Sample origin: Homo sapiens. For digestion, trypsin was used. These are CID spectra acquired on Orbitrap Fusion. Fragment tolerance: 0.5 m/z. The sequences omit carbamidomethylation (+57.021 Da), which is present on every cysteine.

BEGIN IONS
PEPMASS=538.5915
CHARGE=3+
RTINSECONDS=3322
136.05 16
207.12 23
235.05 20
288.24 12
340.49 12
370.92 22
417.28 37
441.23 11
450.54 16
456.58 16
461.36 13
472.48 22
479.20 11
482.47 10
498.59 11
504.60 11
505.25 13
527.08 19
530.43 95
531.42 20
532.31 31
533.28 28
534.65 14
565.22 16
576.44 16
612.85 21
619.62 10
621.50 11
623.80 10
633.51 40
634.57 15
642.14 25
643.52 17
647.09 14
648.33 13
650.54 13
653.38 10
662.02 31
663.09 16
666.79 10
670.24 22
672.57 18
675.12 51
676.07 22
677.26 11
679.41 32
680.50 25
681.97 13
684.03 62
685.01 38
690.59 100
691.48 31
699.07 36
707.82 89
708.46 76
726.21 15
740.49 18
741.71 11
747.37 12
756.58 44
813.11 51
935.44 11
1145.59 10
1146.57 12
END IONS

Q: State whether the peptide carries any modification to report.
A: No modification to report.

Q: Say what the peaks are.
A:
461.36,y_4
532.31,y_5 +A
679.41,y_6 +F
1145.59,y_10
642.14,y_11²⁺ +H
690.59,y_12²⁺ +P
235.05,b_2 +YA
747.37,b_6
935.44,b_8 +ST
207.12,a_2
441.23,a_4
136.05,imm(Y)

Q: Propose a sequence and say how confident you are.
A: YAPHYDSTFANISK
Reliability: 99%

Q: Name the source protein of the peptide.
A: Bromodomain-containing protein 7 (BRD7, Q9NPI1), residues 410 to 423.

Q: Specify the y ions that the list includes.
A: y4, y5, y6, y10, y11 and y12.

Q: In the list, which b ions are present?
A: b2, b6 and b8.